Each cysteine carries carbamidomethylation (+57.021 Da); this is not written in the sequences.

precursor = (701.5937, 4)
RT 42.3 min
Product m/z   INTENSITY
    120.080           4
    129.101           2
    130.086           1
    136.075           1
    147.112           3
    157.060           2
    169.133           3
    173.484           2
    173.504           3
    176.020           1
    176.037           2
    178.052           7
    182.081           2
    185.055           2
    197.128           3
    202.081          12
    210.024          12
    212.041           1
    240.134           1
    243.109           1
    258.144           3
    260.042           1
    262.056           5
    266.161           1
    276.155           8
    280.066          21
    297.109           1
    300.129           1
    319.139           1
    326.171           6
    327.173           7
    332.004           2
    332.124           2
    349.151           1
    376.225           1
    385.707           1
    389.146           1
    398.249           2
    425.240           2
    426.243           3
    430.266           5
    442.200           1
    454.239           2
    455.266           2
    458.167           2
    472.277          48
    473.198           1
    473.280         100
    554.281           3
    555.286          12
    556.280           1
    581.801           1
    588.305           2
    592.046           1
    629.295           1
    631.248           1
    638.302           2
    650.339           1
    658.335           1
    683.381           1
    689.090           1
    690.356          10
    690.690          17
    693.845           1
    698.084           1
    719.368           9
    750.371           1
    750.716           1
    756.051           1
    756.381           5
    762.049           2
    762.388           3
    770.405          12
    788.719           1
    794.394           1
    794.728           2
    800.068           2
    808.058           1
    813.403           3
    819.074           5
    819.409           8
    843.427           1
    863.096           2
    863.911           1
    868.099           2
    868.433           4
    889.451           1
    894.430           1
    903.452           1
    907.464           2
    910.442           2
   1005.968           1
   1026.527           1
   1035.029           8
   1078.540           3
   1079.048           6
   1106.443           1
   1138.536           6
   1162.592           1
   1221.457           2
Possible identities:
* SNFGNQSPSTSRPQSAIHHPNEPSVK (0.90)
Modifications: none
Intensity explained: 29%
Bonds covered: 11 of 25
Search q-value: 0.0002
From protein: Torsin-1A-interacting protein 1 (Tor1aip1, Q921T2)
Position in protein: 322-347
Taxon: Mus musculus
Labelled peaks:
| m/z | ion |
|---|---|
| 147.112 | y1+ |
| 430.266 | y4+ |
| 770.405 | y7+ |
| 385.707 | y7++ |
| 907.464 | y8+ |
| 454.239 | y8++ |
| 658.335 | y12++ |
| 1035.029 | y19++ |
| 690.356 | y19+++ |
| 1078.540 | y20++ |
| 719.368 | y20+++ |
| 762.049 | y21+++ |
| 800.068 | y22+++ |
| 819.074 | y23+++ |
| 868.099 | y24+++ |
| 202.081 | b2+ |
| 349.151 | b3+ |
| 129.101 | y1-H2O+ |
| 130.086 | y1-NH3+ |
| 889.451 | y8-H2O+ |
| 762.388 | y14-NH3++ |
| 185.055 | b2-NH3+ |
| 332.124 | b3-NH3+ |
| 389.146 | b4-NH3+ |
| 631.248 | b6-NH3+ |
| 300.129 | int GNQ |
| 319.139 | int NFG |
| 120.080 | imm. F |
| 690.690 | y19+++ M+1 |
| 819.409 | y23+++ M+1 |
| 868.433 | y24+++ M+1 |
| 1079.048 | y20++ M+1 |

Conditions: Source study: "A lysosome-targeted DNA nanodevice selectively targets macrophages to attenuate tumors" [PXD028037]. Biological source: Mus musculus. Cells lysed in 4% sodium deoxycholate, reduced with DTT, alkylated with iodoacetamide, trypsin digested overnight, SDC removed by TFA precipitation, desalted on Oasis HLB µElution plate; LC-MS/MS on Orbitrap Fusion Lumos. enzyme=trypsin. Mass spectrometer: Orbitrap Fusion Lumos. Fragmentation method: HCD.